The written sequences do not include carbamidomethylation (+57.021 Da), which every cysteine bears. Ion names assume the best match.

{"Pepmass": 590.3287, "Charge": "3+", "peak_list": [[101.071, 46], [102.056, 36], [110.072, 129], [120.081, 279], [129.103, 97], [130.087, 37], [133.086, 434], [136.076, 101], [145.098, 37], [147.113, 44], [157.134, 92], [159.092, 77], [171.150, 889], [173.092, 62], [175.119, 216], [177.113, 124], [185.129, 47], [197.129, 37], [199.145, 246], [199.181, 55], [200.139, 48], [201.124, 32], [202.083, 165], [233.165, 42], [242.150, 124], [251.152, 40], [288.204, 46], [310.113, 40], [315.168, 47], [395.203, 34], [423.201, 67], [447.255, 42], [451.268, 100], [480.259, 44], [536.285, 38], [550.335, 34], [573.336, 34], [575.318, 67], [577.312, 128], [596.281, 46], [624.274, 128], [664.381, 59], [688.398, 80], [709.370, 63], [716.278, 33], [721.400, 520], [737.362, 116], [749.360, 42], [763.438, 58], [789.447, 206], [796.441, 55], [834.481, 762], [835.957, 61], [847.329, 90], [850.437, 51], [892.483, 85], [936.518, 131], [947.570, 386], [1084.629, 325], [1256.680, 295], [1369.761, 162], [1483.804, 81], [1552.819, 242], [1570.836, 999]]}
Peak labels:
* 175.12 = y1
* 288.20 = y2
* 451.27 = y3
* 550.34 = y4
* 664.38 = y5
* 721.40 = y6
* 834.48 = y7
* 947.57 = y8
* 1084.63 = y9
* 1256.68 = y11
* 1369.76 = y12
* 1483.80 = y13
* 1570.84 = y14
* 199.15 = b2
* 1552.82 = y14-H2O
* 171.15 = a2
* 202.08 = int SN
* 251.15 = int HL
* 310.11 = int GDH
* 315.17 = int SNL
* 423.20 = int LGDH
* 110.07 = immonium H
* 136.08 = immonium Y
Hits:
1. VVSNLGDHLLGNVYIR	0.99
Molecular formula: C79H129N23O23 | Calculated monoisotopic mass: 1767.9632 Da | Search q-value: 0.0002 | Protein match: U2 splicing auxiliary factor, putative (Tb10.70.4300, Q38BS6) | Observed mass: 1767.964 Da | Residues the ladder does not order: G6-D7

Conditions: organism=Trypanosoma brucei. Sample conditions: material: cells; time: bloodstream form. The protease here was trypsin. What were the spectra measured on? Q Exactive. These are deconvoluted peaks, so an ion of higher charge, the precursor included, can appear at its 1+ m/z.